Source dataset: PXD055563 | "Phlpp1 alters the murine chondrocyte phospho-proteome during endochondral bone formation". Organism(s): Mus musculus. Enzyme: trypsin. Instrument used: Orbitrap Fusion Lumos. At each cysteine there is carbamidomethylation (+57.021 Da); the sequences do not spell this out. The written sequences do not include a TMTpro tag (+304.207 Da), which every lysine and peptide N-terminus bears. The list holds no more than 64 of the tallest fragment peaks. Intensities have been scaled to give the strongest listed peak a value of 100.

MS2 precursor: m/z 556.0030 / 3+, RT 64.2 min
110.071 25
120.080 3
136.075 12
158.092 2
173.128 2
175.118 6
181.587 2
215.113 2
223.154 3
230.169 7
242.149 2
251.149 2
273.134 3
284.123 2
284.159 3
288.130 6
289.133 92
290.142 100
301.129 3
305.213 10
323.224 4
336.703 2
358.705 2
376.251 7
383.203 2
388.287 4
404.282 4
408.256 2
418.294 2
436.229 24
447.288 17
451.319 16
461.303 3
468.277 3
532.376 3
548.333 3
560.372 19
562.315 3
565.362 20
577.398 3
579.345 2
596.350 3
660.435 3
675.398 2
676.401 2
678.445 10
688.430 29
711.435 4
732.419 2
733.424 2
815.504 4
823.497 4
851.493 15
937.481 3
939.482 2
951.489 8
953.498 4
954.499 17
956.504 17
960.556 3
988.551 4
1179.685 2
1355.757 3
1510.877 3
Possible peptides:
* AALQYHINK (confidence 99%)
PTMs: only the fixed ones
Elemental formula: C64[13C]14H126N16[15N]4O19
Theoretical neutral mass: 1664.9859 Da
Backbone bonds with an ion: 8 of 8
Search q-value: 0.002
Precursor neutral mass: 1664.987 Da
Identified fragments: 451.32 y1, 565.36 y2, 678.45 y3, 815.50 y4, 408.26 y4++, 376.25 b1, 447.29 b2, 560.37 b3, 688.43 b4, 851.49 b5, 988.55 b6, 548.33 y2-NH3, 660.44 y3-H2O, 532.38 a3, 823.50 a5, 960.56 a6, 110.07 immonium H, 136.08 immonium Y, 305.21 intact tag